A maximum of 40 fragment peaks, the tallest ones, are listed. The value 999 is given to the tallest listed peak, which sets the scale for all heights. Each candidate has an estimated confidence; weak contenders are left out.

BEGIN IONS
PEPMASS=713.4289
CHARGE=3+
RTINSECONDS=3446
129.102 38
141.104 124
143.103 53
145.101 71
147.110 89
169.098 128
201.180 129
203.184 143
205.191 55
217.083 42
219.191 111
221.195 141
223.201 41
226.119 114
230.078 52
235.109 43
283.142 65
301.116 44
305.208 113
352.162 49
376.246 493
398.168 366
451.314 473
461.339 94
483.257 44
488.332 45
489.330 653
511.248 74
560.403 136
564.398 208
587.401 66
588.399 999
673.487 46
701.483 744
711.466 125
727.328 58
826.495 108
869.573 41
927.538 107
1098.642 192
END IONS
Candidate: [iTRAQ8plex]-ALVLPAGGDLTDFLK[iTRAQ8plex]
Match confidence: 99%
Modified residues: an iTRAQ 8-plex tag on the N-terminus and an iTRAQ 8-plex tag on K15
Formula: C85[13C]14H164N22[15N]2O27
Calculated monoisotopic mass: 2137.2608 Da
Error: +1.9 ppm
Share of listed intensity explained: 71%
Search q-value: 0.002
Observed mass: 2137.265 Da
Residues the ladder does not order: P5-A6, G7-D9
Fragment matches:
ion	m/z
internal PA	169.098
internal PAG	226.119
internal GGD	230.078
b1	376.246
y1	451.314
a2	461.339
b2	489.330
internal PAGGDL	511.248
a3	560.403
y2	564.398
b3	588.399
a4	673.487
b4	701.483
y3	711.466
y4	826.495
b6	869.573
y5	927.538
b9	1098.642

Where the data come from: Organism of origin: Capra hircus. The sample: strain: Anhui white goat; material: ovary; itraq mix: prepubertal and pubertal ovaries. The digesting enzyme was trypsin. Spectra were acquired on Q Exactive HF.